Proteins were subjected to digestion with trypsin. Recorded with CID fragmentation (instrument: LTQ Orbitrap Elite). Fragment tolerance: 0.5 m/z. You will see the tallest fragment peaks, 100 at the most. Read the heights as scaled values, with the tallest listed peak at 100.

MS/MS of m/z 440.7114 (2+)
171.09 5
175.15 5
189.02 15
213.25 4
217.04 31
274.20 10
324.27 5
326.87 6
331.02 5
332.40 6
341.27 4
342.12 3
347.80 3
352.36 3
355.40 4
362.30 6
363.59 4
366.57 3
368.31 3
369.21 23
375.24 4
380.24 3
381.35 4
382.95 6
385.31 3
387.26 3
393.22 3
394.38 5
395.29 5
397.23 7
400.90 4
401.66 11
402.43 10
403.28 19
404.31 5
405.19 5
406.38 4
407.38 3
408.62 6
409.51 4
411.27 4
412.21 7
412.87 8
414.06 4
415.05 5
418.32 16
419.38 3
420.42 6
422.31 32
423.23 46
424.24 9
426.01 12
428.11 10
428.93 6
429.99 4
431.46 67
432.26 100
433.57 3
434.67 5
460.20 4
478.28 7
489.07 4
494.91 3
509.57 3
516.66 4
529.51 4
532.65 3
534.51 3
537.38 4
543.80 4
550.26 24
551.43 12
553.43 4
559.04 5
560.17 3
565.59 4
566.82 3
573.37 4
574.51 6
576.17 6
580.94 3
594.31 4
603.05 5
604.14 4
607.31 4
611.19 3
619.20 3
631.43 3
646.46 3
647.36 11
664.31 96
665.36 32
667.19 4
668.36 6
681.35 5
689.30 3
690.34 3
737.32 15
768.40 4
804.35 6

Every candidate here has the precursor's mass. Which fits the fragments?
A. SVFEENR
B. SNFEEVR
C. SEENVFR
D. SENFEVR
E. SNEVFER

SENFEVR, candidate D. The b and y ion matches total 5 for A, 7 for B, 7 for C, 11 for D and 5 for E.

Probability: 0.99
Fragment matches: 175.15 is y1, 189.02 is a2, 217.04 is b2, 274.20 is y2, 331.02 is b3, 403.28 is y3, 404.31 is y3 iso1, 431.46 is parent-H2O(2+), 460.20 is b4-H2O, 478.28 is b4, 550.26 is y4, 607.31 is b5, 647.36 is y5-NH3, 664.31 is y5, 665.36 is y5 iso1, 689.30 is b6-NH3